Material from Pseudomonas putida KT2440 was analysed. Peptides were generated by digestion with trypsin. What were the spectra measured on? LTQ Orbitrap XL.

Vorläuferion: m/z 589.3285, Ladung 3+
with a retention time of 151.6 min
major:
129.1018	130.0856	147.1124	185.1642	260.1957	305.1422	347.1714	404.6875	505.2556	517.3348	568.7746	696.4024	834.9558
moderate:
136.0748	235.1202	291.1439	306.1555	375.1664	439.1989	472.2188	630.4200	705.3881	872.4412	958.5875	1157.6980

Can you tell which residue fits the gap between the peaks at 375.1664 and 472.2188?
For a gap of 97.0524, the match is proline (P), with residue mass 97.0528.

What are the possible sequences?
PGGYPHAQSLQLGSLIK - good

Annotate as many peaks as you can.
y1-H2O	129.1018
y1-NH3	130.0856
immonium Y	136.0748
y1	147.1124
int. PH	235.1202
y2	260.1957
b6²⁺	305.1422
int. PHA	306.1555
a4	347.1714
b4	375.1664
b8²⁺	404.6875
b9-H2O²⁺	439.1989
b5	472.2188
y5	517.3348
b11²⁺	568.7746
y6	630.4200
y13²⁺	696.4024
y16²⁺	834.9558
y9	958.5875
y11	1157.6980